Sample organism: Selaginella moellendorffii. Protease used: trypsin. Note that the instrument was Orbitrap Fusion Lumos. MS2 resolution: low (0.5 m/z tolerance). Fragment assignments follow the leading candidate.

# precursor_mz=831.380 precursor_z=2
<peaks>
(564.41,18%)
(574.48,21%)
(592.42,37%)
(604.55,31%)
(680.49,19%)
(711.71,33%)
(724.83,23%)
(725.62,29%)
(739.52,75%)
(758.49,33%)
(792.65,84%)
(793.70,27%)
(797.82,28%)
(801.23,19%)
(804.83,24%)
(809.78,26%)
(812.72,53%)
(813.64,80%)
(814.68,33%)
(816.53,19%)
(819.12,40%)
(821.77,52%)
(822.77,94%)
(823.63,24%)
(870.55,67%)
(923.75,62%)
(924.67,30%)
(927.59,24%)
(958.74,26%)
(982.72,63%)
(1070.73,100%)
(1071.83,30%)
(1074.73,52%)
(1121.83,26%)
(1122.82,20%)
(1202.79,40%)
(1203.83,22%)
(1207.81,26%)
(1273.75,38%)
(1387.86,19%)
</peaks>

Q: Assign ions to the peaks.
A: 792.65 -> y7 | 923.75 -> y8 | 1070.73 -> y9 | 1207.81 -> y10 | 604.55 -> y10²⁺ | 592.42 -> b5 | 739.52 -> b6 | 870.55 -> b7 | 927.59 -> b8 | 1074.73 -> b9 | 1202.79 -> b10 | 1273.75 -> b11 | 1387.86 -> b12 | 758.49 -> b13²⁺ | 574.48 -> b5-H2O | 564.41 -> a5 | 822.77 -> prec-H2O²⁺ | 793.70 -> y7 isotope | 924.67 -> y8 isotope | 1071.83 -> y9 isotope | 1203.83 -> b10 isotope

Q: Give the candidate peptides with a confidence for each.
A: (pyro)-QQQSHFMGFQANQK [99%]

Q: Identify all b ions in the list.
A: b5, b6, b7, b8, b9, b10, b11, b12 and b13.

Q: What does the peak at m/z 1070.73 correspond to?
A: m/z 1070.73: y9, the last 9 residues (FMGFQANQK), charge 1+.